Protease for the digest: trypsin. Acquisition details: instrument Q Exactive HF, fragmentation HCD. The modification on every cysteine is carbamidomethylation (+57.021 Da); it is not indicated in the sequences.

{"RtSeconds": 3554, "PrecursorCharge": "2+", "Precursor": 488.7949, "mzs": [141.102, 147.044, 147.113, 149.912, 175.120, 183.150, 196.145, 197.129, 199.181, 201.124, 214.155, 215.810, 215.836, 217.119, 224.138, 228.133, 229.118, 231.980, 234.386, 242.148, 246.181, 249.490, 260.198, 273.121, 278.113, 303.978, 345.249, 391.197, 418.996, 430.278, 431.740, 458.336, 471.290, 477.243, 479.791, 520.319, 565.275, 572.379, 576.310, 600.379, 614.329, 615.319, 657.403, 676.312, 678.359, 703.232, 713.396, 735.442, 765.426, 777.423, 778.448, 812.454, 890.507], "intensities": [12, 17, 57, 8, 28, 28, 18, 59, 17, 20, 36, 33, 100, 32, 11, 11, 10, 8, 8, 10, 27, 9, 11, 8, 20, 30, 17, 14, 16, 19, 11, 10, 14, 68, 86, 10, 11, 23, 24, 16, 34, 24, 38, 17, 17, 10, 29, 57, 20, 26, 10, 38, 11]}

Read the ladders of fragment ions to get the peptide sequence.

Precursor m/z 488.7949 at 2+ works out to 975.575 Da neutral mass.

From a start of water plus a proton (19.018), the y ions read from the C-terminal end:
y1 147.113: +128.095 = K
y2 246.181: +99.068 = V
y3 345.249: +99.068 = V
y4 458.336: +113.087 = L/I
y5 572.379: +114.043 = N
y6 735.442: +163.063 = Y
Delta (MH+ - last y): 241.14 = a gap that fits L/I + Q (order open)

These singly charged ions give only part of the sequence: [241.14 Da]YNLVVK. Read L as L or I.

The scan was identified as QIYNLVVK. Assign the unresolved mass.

Gap 241.14 -> QI (241.143)
Its calculated mass is 975.575 Da, and the precursor gives 975.575.

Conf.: 0.99
Ion assignments: 147.113 y1 +K, 246.181 y2 +V, 345.249 y3 +V, 458.336 y4 +L, 572.379 y5 +N, 735.442 y6 +Y, 242.148 b2 +QI, 224.138 b2-H2O, 614.329 b5-H2O, 615.319 b5-NH3, 713.396 b6-H2O, 214.155 a2, 479.791 p-H2O^2+, 391.197 internal IYN